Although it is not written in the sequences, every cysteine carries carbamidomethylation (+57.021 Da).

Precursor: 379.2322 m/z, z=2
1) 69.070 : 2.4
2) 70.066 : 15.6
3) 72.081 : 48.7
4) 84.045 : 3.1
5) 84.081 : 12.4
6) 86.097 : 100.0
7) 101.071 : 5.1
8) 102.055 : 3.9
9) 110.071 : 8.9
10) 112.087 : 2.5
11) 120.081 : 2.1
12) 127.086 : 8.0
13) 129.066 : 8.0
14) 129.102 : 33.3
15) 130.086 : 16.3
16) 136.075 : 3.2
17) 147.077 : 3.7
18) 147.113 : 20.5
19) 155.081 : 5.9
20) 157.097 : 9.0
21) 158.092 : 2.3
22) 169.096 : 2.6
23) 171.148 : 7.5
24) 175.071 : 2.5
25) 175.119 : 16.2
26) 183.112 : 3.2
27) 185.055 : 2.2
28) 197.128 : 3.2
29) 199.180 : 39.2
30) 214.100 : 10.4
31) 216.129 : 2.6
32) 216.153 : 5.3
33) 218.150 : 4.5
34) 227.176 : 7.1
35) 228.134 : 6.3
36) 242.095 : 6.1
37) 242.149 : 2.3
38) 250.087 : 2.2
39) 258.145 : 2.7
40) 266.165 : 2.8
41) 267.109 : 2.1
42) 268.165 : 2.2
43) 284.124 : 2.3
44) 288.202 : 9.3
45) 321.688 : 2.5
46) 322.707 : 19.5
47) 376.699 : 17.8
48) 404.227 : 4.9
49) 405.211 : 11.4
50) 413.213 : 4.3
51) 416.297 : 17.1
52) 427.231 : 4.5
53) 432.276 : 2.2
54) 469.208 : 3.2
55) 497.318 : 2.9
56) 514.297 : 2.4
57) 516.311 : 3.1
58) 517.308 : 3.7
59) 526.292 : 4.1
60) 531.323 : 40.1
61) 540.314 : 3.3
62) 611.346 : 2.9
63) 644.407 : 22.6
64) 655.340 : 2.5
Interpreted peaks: y_1 = 147.113, y_2 = 218.150, y_5 = 516.311, b_2 = 242.149, b_5 = 540.314, b_6 = 611.346, y_1-H2O = 129.102, y_1-NH3 = 130.086, a_1 = 101.071, Imm-Q-NH3 = 84.045, Imm-K-NH3 = 84.081, Imm-L/I = 86.097
First choice: QILGQAK
Match confidence: about even

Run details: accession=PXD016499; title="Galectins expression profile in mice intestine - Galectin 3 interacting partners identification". Sample from Mus musculus. The study asks whether glycolipid- and galectin-driven (GL-Lect) endocytosis operates in mouse intestinal enterocytes. Galectins in jejunum enterocyte lysates were enriched with lactose beads and identified by MS. His-tagged galectin-3 bound to jejunum (versus PBS alone) was pulled down with Ni-NTA to identify its binding partners. Sample conditions: strain: C57BL/6; material: jejunum enterocytes. Enzymatic digestion was performed using trypsin. The fragments were produced by HCD.